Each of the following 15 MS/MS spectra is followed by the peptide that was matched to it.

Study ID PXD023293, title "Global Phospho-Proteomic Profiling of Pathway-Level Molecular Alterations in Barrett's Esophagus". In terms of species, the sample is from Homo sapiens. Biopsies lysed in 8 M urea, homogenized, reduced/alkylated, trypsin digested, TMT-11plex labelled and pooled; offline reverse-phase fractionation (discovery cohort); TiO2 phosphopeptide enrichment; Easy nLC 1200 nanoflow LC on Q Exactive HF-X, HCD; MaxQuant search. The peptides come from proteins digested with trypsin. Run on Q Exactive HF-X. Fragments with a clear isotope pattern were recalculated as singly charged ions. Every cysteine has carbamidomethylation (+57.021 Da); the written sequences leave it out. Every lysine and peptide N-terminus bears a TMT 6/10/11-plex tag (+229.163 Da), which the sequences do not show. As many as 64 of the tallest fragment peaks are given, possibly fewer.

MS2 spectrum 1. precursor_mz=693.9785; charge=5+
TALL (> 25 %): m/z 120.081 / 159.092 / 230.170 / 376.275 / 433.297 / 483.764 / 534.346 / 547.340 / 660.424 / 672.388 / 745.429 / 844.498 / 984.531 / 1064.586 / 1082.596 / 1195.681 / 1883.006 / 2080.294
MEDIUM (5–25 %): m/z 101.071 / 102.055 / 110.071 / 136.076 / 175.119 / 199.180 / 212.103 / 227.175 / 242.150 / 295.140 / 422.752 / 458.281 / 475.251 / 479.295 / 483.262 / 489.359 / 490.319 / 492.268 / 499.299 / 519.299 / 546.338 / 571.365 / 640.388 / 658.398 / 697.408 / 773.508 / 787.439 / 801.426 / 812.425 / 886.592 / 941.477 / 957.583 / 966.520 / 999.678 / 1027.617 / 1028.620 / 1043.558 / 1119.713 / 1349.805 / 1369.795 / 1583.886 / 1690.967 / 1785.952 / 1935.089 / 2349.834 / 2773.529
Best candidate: VELSEQQLQLWPSDVDKLSPTDNLPR
Probability correct: 0.90
Molecular formula: C148[13C]8H251N37[15N]2O49 | Order not fixed by the main ion series: V1-E2, L8-P12, S13-D16, K17-S19, P20-D22, N23-P25
Fragment annotation:
- y1, 175.119
- y4, 499.299
- y7, 812.425
- y10, 1369.795
- y14, 1785.952
- b2, 458.281
- b3, 571.365
- b4, 658.398
- b5, 787.439
- b7, 1043.558
- b4-H2O, 640.388
- immonium Q, 101.071
- immonium E, 102.055
- immonium W, 159.092
- intact tag, 230.170

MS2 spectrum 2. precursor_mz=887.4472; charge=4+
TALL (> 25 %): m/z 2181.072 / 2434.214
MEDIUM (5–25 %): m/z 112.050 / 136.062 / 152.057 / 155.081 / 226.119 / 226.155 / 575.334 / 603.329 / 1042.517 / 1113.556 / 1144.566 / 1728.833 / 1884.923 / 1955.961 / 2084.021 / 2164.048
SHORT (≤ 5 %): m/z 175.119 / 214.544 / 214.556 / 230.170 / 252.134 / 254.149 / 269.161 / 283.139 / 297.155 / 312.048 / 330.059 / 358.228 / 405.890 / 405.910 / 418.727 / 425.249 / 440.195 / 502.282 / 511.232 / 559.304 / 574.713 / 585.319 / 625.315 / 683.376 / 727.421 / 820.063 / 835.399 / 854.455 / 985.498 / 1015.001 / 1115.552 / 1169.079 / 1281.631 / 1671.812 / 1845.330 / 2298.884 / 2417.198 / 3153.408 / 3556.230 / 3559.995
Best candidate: QSGTPPGMGAPGVPGAAGVGGAGGREPSTASGGGQLNR
Probability correct: 0.90
Molecular formula: C143[13C]4H241N48[15N]O51S | Order not fixed by the main ion series: S2-G3, P5-G7, G12-V13, G15-A16, G18-V19, G21-E26, P27-N37
Fragment annotation:
- y1, 175.119
- y12, 1144.566
- y18, 1671.812
- y19, 1728.833
- y21, 1884.923
- y22, 1955.961
- y24, 2084.021
- y25, 2181.072
- y27²⁺, 1169.079
- y28, 2434.214
- y30²⁺, 1281.631
- b1, 358.228
- b3, 502.282
- b4, 603.329
- b7, 854.455
- b8, 985.498
- b9, 1042.517
- b10, 1113.556
- y25-NH3, 2164.048
- y28-NH3, 2417.198
- b4-H2O, 585.319
- a4, 575.334
- internal-PG, 155.081
- internal-GAP, 226.119
- internal-PPG, 252.134
- internal-PGV, 254.149
- internal-GAPG, 283.139
- internal-PGAA, 297.155
- internal-PPGMG, 440.195
- internal-PPGMGA, 511.232
- intact tag, 230.170

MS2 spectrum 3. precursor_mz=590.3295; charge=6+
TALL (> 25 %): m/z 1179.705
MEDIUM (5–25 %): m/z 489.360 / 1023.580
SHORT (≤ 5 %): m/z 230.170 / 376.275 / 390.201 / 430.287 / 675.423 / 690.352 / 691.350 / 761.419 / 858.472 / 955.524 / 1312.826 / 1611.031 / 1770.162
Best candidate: TVPPPVNTHQEQMKQPTPLPPPCQK
Probability correct: 0.90
Molecular formula: C149[13C]12H261N38[15N]3O43S2 | Order not fixed by the main ion series: T1-V2, P3-L19, P22-Q24
Fragment annotation:
- y1, 376.275
- y4, 761.419
- y5, 858.472
- y6, 955.524
- b2, 430.287
- intact tag, 230.170

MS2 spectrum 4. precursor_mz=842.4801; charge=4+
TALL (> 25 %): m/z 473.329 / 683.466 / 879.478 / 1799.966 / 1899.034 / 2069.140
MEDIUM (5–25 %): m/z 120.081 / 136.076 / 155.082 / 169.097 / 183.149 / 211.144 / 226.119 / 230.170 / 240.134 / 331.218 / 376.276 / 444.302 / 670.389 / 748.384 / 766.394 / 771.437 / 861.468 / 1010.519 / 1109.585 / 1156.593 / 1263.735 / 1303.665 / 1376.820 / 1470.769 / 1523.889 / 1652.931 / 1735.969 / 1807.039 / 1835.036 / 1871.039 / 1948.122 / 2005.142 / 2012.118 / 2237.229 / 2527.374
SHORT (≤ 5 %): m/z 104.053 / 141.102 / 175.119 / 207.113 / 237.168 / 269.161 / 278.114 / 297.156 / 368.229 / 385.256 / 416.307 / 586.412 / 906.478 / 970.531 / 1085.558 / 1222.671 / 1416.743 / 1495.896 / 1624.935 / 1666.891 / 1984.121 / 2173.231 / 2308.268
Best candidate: TIPYSDKLFEM(ox)VLGPAAYNVPLPK
Probability correct: 0.99
Molecular formula: C150[13C]12H255N30[15N]3O41S | Order not fixed by the main ion series: P3-D6, P15-A16, Y18-V20
Fragment annotation:
- y1, 376.276
- y2, 473.329
- y2²⁺, 237.168
- y3, 586.412
- y4, 683.466
- b1, 331.218
- b2, 444.302
- b6, 906.478
- b7, 1263.735
- b8, 1376.820
- b9, 1523.889
- b10, 1652.931
- b11, 1799.966
- b12, 1899.034
- b13, 2012.118
- b14, 2069.140
- b16, 2237.229
- b17, 2308.268
- b11-CH4SO, 1735.969
- b12-CH4SO, 1835.036
- b13-CH4SO, 1948.122
- b14-CH4SO, 2005.142
- b16-CH4SO, 2173.231
- a2, 416.307
- a9, 1495.896
- a10, 1624.935
- a12, 1871.039
- a13, 1984.121
- internal-PA-CO, 141.102
- internal-GP, 155.082
- internal-PA, 169.097
- internal-IP-CO, 183.149
- internal-IP, 211.144
- internal-GPA, 226.119
- internal-PAA, 240.134
- internal-YN, 278.114
- internal-GPAA, 297.156
- immonium M, 104.053
- immonium F, 120.081
- immonium Y, 136.076
- intact tag, 230.170

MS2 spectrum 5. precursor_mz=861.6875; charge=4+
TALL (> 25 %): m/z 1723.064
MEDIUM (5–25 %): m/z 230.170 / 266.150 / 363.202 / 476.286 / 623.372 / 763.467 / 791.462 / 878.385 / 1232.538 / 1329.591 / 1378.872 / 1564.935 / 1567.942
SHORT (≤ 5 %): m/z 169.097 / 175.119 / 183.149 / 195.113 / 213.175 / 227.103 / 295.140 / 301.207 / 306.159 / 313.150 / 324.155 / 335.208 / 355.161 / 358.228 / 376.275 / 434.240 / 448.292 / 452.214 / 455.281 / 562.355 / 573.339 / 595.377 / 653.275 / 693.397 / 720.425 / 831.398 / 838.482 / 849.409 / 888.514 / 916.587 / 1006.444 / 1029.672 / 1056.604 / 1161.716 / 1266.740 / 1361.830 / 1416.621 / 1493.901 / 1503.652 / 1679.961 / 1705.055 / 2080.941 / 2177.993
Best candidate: AGPPAPAPPAPIPPPAPSQSSPPEQPQSMEMR
Probability correct: 0.99
Molecular formula: C149[13C]4H240N39[15N]O46S2 | Order not fixed by the main ion series: P4-A5, P9-A10, P11-I12, P14-Q19, P23-E24, P26-Q27, S28-E30
Fragment annotation:
- y1, 175.119
- y2, 306.159
- y5, 653.275
- y7, 878.385
- y8, 1006.444
- y10, 1232.538
- y11, 1329.591
- y12, 1416.621
- y13, 1503.652
- y19, 2080.941
- y20, 2177.993
- b1, 301.207
- b2, 358.228
- b3, 455.281
- b5, 623.372
- b6, 720.425
- b7, 791.462
- b8, 888.514
- b10, 1056.604
- b12, 1266.740
- a5, 595.377
- a7, 763.467
- internal-PPA, 266.150
- internal-PSQ-H2O, 295.140
- internal-PSQ, 313.150
- internal-PPE, 324.155
- internal-PEQ, 355.161
- internal-PPAP, 363.202
- internal-PPAPA, 434.240
- internal-PPEQ, 452.214
- internal-PPAPI, 476.286
- internal-PPAPIP, 573.339
- intact tag, 230.170

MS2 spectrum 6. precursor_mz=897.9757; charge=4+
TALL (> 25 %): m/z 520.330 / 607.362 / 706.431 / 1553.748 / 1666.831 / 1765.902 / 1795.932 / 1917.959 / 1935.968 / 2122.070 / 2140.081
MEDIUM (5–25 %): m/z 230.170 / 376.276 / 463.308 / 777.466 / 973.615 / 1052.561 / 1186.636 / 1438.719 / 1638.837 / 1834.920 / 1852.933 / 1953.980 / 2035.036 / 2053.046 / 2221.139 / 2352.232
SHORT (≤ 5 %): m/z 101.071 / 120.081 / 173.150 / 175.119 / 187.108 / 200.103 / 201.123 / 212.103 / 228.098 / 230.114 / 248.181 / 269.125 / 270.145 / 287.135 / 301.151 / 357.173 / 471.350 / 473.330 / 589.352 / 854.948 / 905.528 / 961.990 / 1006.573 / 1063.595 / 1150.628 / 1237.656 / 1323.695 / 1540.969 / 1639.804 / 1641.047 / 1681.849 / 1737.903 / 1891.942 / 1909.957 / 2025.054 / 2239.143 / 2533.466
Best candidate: FCKYEHDDIVSTVSVLSSGTQAVSGSK
Probability correct: 0.99
Molecular formula: C148[13C]12H257N36[15N]3O51S | Order not fixed by the main ion series: F1-E5
Fragment annotation:
- y1, 376.276
- y2, 463.308
- y3, 520.330
- y4, 607.362
- y5, 706.431
- y6, 777.466
- y7, 905.528
- y8, 1006.573
- y9, 1063.595
- y10, 1150.628
- y11, 1237.656
- b5, 1186.636
- b6, 1323.695
- b7, 1438.719
- b8, 1553.748
- b9, 1666.831
- b10, 1765.902
- b11, 1852.933
- b12, 1953.980
- b13, 2053.046
- b14, 2140.081
- b15, 2239.143
- b16, 2352.232
- y4-H2O, 589.352
- b11-H2O, 1834.920
- b12-H2O, 1935.968
- b13-H2O, 2035.036
- b14-H2O, 2122.070
- b15-H2O, 2221.139
- a9, 1638.837
- a10, 1737.903
- a13, 2025.054
- internal-VS, 187.108
- internal-QA, 200.103
- internal-TV, 201.123
- internal-TQ-H2O, 212.103
- internal-TQ, 230.114
- internal-GTQ-H2O, 269.125
- internal-GTQ, 287.135
- internal-TQA, 301.151
- immonium Q, 101.071
- immonium F, 120.081
- intact tag, 230.170

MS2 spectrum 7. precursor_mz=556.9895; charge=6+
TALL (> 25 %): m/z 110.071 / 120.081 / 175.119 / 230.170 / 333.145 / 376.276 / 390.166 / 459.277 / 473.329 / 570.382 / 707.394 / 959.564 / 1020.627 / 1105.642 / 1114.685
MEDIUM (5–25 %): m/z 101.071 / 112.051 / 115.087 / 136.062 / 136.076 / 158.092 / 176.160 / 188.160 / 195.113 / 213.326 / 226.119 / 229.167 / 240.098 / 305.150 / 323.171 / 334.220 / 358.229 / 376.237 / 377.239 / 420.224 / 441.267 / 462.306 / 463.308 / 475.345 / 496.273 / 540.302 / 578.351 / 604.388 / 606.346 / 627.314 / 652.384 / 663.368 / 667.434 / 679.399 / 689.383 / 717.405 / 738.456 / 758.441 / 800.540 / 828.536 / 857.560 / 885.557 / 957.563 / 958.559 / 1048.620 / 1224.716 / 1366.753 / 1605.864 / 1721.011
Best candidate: KGPSGYGFNLHSDKSKPGQFIR
Probability correct: 0.90
Molecular formula: C141[13C]16H246N36[15N]4O39 | Order not fixed by the main ion series: K1-S4, F8-N9, L10-H11, S12-K16, P17-I21
Fragment annotation:
- y1, 175.119
- y6, 717.405
- y11, 1721.011
- b4, 828.536
- b5, 885.557
- b6, 1048.620
- b7, 1105.642
- b9, 1366.753
- y1-NH3, 158.092
- a4, 800.540
- a5, 857.560
- a6, 1020.627
- immonium Q, 101.071
- immonium H, 110.071
- immonium F, 120.081
- immonium Y, 136.076
- intact tag, 230.170

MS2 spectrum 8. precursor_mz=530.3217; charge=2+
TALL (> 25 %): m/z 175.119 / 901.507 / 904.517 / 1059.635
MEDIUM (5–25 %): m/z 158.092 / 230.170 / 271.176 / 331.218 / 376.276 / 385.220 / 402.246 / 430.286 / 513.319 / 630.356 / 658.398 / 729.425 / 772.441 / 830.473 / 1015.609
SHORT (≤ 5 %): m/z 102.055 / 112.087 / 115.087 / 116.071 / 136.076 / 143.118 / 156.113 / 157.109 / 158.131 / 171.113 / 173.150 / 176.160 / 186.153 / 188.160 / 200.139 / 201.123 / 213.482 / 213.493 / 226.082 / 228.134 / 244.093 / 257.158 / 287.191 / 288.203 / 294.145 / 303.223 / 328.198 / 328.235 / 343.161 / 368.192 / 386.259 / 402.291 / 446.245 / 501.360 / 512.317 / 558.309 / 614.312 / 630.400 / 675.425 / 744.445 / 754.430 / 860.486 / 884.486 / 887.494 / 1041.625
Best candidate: TVVENIR
Probability correct: 0.90
Molecular formula: C43[13C]4H83N12[15N]O14 | Order not fixed by the main ion series: V3-E4
Fragment annotation:
- y1, 175.119
- y2, 288.203
- y3, 402.246
- y5, 630.356
- y6, 729.425
- b1, 331.218
- b2, 430.286
- b4, 658.398
- b5, 772.441
- y1-H2O, 157.109
- y1-NH3, 158.092
- y2-NH3, 271.176
- y3-NH3, 385.220
- b5-H2O, 754.430
- a1, 303.223
- a2, 402.291
- a3, 501.360
- a4, 630.400
- a5, 744.445
- precursor, 1059.635
- internal-VEN, 343.161
- immonium E, 102.055
- immonium R-NH3, 112.087
- intact tag, 230.170

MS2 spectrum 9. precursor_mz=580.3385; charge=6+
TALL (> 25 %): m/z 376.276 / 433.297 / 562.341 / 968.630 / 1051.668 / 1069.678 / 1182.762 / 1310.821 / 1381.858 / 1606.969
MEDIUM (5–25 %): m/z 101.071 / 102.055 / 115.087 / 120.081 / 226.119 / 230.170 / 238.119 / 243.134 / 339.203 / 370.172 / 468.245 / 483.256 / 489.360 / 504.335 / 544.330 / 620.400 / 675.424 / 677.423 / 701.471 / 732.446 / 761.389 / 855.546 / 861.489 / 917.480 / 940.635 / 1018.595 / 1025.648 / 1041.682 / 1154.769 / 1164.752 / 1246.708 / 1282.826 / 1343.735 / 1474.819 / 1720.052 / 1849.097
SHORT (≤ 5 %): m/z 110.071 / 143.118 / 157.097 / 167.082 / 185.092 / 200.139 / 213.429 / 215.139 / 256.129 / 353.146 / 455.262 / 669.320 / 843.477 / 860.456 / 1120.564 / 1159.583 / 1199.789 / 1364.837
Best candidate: GGKPGLTIQAPQLEVSVPSANIEGLEGK
Probability correct: 0.99
Molecular formula: C146[13C]12H265N36[15N]3O47 | Order not fixed by the main ion series: G1-K3, P4-G5, P11-Q12, V15-V17, P18-I22
Fragment annotation:
- y1, 376.276
- y2, 433.297
- y3, 562.341
- y4, 675.424
- y5, 732.446
- y6, 861.489
- y11, 1343.735
- b3, 701.471
- b5, 855.546
- b6, 968.630
- b7, 1069.678
- b8, 1182.762
- b9, 1310.821
- b10, 1381.858
- b12, 1606.969
- b13, 1720.052
- b14, 1849.097
- y3-H2O, 544.330
- y6-H2O, 843.477
- b7-H2O, 1051.668
- b8-H2O, 1164.752
- b10-NH3, 1364.837
- a6, 940.635
- a7, 1041.682
- a8, 1154.769
- a9, 1282.826
- internal-PS-CO, 157.097
- internal-PS-H2O, 167.082
- internal-PS, 185.092
- internal-LT, 215.139
- internal-PQ, 226.119
- internal-PSA-H2O, 238.119
- internal-LE, 243.134
- internal-PSA, 256.129
- internal-PQL, 339.203
- internal-PSAN, 370.172
- internal-PQLE, 468.245
- internal-PSANI, 483.256
- immonium Q, 101.071
- immonium E, 102.055
- intact tag, 230.170

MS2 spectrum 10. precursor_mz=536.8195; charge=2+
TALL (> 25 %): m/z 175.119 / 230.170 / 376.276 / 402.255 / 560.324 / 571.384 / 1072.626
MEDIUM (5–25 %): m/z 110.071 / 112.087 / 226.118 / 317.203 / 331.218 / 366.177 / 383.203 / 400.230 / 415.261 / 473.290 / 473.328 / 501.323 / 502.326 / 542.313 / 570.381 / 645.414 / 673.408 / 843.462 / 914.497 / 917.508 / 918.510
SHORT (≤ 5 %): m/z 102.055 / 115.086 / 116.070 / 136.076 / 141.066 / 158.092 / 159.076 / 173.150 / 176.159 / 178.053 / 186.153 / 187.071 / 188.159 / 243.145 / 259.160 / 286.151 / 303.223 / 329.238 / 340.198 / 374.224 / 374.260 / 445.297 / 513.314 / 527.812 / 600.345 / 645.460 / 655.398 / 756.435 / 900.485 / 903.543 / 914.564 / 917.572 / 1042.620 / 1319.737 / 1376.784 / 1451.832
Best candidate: SGVSLPQR
Probability correct: 0.99
Molecular formula: C43[13C]4H82N13[15N]O14 | Order not fixed by the main ion series: P6-Q7
Fragment annotation:
- y1, 175.119
- y3, 400.230
- y4, 513.314
- y5, 600.345
- y7, 756.435
- b1, 317.203
- b2, 374.224
- b3, 473.290
- b4, 560.324
- b5, 673.408
- y1-NH3, 158.092
- y2-NH3, 286.151
- y3-NH3, 383.203
- b4-H2O, 542.313
- b5-H2O, 655.398
- a3, 445.297
- a5, 645.414
- precursor-H2O²⁺, 527.812
- precursor, 1072.626
- immonium R-NH3, 112.087
- intact tag, 230.170

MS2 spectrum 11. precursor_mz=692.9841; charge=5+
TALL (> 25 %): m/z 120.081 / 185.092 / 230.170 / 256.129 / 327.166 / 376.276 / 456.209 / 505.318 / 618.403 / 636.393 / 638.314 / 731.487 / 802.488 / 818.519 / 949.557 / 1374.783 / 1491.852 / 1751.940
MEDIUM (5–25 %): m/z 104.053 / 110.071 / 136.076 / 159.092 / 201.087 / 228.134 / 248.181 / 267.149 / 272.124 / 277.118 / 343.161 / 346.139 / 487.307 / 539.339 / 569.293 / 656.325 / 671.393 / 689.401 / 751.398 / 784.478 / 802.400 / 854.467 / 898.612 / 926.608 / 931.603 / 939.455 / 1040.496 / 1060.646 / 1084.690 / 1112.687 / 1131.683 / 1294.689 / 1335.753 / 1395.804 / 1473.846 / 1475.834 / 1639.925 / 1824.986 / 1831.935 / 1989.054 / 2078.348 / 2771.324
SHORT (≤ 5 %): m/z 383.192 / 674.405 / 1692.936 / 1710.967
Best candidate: EKPLWFDVYDAFPPLREPVFQRPR
Probability correct: 0.90
Molecular formula: C160[13C]8H248N38[15N]2O39 | Order not fixed by the main ion series: E1-L4, F6-D7, A11-F12, P13-R24
Fragment annotation:
- y12, 1491.852
- y15, 1824.986
- b4, 926.608
- b5, 1112.687
- b7, 1374.783
- b8, 1473.846
- b10, 1751.940
- y14-NH3, 1692.936
- a4, 898.612
- a5, 1084.690
- immonium F, 120.081
- immonium Y, 136.076
- immonium W, 159.092
- intact tag, 230.170

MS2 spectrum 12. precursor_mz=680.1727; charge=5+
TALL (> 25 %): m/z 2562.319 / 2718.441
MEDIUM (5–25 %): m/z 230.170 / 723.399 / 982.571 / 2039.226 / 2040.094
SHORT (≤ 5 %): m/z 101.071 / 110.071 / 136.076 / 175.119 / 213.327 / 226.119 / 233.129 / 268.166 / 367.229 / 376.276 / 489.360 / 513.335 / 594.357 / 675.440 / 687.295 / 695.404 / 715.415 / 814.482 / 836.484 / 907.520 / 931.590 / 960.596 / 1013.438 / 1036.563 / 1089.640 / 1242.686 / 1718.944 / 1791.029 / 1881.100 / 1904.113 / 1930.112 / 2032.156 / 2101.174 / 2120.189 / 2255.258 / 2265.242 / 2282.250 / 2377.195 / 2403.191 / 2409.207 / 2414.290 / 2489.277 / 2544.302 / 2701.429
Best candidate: HVQELAEQLYKNENPYPAVAMHK
Probability correct: 0.99
Molecular formula: C145[13C]12H245N36[15N]3O42S | Order not fixed by the main ion series: V2-Q3, Q8-N14, P15-Y16, P17-A18, A20-M21
Fragment annotation:
- y1, 376.276
- y2, 513.335
- y4, 715.415
- y5, 814.482
- y7, 982.571
- y9, 1242.686
- b1, 367.229
- b3, 594.357
- b4, 723.399
- b5, 836.484
- b6, 907.520
- b7, 1036.563
- a4, 695.404
- immonium Q, 101.071
- immonium H, 110.071
- immonium Y, 136.076
- intact tag, 230.170

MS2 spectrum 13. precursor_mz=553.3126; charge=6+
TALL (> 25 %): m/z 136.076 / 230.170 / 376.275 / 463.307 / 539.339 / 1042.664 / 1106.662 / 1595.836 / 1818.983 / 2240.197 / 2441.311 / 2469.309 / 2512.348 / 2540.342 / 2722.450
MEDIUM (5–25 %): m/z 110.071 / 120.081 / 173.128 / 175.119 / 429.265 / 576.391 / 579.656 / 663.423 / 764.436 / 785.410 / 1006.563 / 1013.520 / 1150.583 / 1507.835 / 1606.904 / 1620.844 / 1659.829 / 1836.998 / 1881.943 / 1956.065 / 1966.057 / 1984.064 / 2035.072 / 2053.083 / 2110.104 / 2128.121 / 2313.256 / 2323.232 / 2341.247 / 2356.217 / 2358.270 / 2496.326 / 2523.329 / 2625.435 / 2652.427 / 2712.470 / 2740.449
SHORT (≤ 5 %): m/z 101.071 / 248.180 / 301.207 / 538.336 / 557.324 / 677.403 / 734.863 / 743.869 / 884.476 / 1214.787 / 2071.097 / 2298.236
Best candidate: RPGHSLEAEREQFDKTQAISISK
Probability correct: 0.90
Molecular formula: C136[13C]12H243N38[15N]3O44 | Order not fixed by the main ion series: R1-H4, L6-E7, A8-D14, K15-I19
Fragment annotation:
- y1, 376.275
- y2, 463.307
- y3, 576.391
- y4, 663.423
- b4, 677.403
- b5, 764.436
- b7, 1006.563
- b14, 1881.943
- b19, 2652.427
- b16-NH3, 2323.232
- b20-NH3, 2722.450
- immonium Q, 101.071
- immonium H, 110.071
- immonium F, 120.081
- intact tag, 230.170

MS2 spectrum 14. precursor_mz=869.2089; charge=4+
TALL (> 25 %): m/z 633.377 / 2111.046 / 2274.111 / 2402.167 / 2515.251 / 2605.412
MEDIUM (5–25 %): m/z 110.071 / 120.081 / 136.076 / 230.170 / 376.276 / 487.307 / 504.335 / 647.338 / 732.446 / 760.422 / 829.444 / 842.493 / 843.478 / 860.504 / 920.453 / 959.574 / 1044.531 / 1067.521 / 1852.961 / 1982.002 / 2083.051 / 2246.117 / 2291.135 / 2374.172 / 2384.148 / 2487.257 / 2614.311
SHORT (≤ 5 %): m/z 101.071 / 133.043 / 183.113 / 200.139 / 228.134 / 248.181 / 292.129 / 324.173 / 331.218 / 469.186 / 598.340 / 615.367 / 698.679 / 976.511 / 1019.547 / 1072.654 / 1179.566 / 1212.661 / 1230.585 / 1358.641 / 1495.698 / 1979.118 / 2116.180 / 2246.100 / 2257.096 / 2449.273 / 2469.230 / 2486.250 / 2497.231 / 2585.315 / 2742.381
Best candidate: TGVCICFYQHKEEYQLVQVEQK
Probability correct: 0.99
Molecular formula: C147[13C]12H248N35[15N]3O44S2 | Order not fixed by the main ion series: G2-V3
Fragment annotation:
- y1, 376.276
- y2, 504.335
- y3, 633.377
- y4, 732.446
- y5, 860.504
- y6, 959.574
- y7, 1072.654
- y12, 1979.118
- y13, 2116.180
- b1, 331.218
- b3, 487.307
- b4, 647.338
- b5, 760.422
- b6, 920.453
- b7, 1067.521
- b8, 1230.585
- b9, 1358.641
- b10, 1495.698
- b11, 1852.961
- b12, 1982.002
- b13, 2111.046
- b14, 2274.111
- b15, 2402.167
- b16, 2515.251
- b17, 2614.311
- b18, 2742.381
- y3-H2O, 615.367
- y5-H2O, 842.493
- y5-NH3, 843.478
- b14-NH3, 2257.096
- b15-H2O, 2384.148
- b16-H2O, 2497.231
- a13, 2083.051
- a14, 2246.117
- a15, 2374.172
- a16, 2487.257
- internal-VQ-CO, 200.139
- internal-VQ, 228.134
- internal-YQ, 292.129
- immonium Q, 101.071
- immonium H, 110.071
- immonium F, 120.081
- immonium C(cam), 133.043
- immonium Y, 136.076
- intact tag, 230.170

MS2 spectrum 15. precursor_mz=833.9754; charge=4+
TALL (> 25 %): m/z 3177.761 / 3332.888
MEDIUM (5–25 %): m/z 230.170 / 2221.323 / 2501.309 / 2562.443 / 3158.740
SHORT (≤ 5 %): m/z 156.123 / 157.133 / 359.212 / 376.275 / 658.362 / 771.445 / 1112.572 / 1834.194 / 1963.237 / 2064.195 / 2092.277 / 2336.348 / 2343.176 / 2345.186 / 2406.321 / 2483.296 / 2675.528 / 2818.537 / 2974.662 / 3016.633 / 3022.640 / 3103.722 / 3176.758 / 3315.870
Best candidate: EGLELPEDEEEKKKQEEK
Probability correct: 0.99
Molecular formula: C132[13C]20H251N28[15N]5O48 | Order not fixed by the main ion series: G2-E4, P6-E7, K12-E17
Fragment annotation:
- y1, 376.275
- y7, 1834.194
- y8, 1963.237
- y9, 2092.277
- y10, 2221.323
- y11, 2336.348
- y13, 2562.443
- y14, 2675.528
- y17, 2974.662
- b1, 359.212
- b4, 658.362
- b5, 771.445
- b8, 1112.572
- precursor, 3332.888
- intact tag, 230.170